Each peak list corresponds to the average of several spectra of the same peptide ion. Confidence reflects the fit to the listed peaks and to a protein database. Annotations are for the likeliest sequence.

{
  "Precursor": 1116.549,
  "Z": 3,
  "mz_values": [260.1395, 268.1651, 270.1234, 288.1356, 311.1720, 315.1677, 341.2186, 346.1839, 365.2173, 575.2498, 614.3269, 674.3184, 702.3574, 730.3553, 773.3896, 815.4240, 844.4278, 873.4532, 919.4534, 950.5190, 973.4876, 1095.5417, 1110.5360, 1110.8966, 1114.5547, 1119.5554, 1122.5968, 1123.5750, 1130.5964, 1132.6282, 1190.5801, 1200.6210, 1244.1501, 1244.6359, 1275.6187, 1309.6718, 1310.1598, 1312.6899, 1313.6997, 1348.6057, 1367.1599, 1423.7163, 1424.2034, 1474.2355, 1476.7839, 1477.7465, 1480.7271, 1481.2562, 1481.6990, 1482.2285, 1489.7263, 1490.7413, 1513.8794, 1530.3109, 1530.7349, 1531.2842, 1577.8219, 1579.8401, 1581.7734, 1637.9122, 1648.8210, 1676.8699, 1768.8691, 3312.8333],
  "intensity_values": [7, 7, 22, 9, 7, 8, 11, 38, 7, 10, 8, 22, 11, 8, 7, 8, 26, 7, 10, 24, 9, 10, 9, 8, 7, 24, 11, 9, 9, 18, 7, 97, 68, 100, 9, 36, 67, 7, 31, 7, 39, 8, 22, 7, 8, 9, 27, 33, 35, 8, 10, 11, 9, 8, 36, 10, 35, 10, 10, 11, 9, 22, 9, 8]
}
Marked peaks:
346.1839	y3 +NGR
575.2498	y6 +GGD
674.3184	y7 +V
773.3896	y8 +V
844.4278	y9 +A
1119.5554	y12 +FGA
1190.5801	y13 +A
1489.7263	y16 +PTT
1095.5417	y23 2+
1244.1501	y26 2+ +PSL
1309.6718	y27 2+ +M
1367.1599	y28 2+ +D
1423.7163	y29 2+ +L
1481.2562	y30 2+ +N[Deamidated]
1530.7349	y31 2+ +V
288.1356	b2 +WT
730.3553	b6
815.4240	y18-H2O 2+
270.1234	b2-H2O
260.1395	a2
1110.5360	p-H2O 3+
1110.8966	p-NH3 3+
341.2186	AAVV internal
1244.6359	y26 2+ 13C
1310.1598	y27 2+ 13C
1424.2034	y29 2+ 13C
1490.7413	y16 13C
Candidate: WTVN[Deamidated]LDMPSLSLRGESAPTTAFGAAVVGGDNGR
How sure: fairly high
Could also be: nothing close
Modifications: deamidation on N4
Share of listed intensity explained: 55%
Bond coverage: 15 of 32
Source protein: Outer membrane protein assembly factor BamB (bamB, P77774)
Residues: 183-215

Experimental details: The sample derives from Escherichia coli. The spectra were recorded with HCD fragmentation.